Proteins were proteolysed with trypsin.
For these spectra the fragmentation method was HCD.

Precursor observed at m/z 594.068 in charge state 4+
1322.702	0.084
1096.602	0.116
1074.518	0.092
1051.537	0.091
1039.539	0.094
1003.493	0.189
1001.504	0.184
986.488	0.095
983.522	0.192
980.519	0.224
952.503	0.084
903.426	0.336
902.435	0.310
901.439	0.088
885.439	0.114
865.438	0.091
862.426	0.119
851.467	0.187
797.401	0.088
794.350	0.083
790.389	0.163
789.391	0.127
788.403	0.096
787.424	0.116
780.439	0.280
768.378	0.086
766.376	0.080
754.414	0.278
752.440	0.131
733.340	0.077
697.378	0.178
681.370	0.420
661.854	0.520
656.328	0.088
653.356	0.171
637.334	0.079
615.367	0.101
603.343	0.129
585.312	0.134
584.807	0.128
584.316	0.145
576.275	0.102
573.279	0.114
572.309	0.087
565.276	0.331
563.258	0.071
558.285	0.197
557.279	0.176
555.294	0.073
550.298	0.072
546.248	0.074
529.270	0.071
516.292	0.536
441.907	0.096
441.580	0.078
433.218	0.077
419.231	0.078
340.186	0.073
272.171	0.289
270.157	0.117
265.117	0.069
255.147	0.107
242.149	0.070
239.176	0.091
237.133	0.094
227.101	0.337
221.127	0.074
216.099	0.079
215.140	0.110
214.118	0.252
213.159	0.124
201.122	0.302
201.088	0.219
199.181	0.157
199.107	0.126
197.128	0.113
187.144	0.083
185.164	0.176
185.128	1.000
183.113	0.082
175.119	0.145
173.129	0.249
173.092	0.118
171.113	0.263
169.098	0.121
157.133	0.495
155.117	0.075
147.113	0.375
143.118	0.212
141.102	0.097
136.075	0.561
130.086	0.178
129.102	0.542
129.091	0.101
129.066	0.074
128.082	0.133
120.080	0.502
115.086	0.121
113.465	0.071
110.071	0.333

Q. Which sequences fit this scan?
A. FRLTYVAEAPELTQGLSNVHK
Match confidence: confident

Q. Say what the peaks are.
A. y1 (147.113), y5 (584.316), y7 (754.414), y9 (983.522), y10 (1096.602), y12 (1322.702), y12^2 (661.854), y12^3 (441.580), y13^2 (697.378), y15^2 (797.401), b5 (681.370), b6 (780.439), b7 (851.467), b8 (980.519), b9 (1051.537), y1-H2O (129.102), y1-NH3 (130.086), y8-NH3 (865.438), y12-NH3^2 (653.356), y15-H2O^2 (788.403), a6 (752.440), int PEL (340.186), imm. H (110.071), imm. F (120.080), imm. Y (136.075)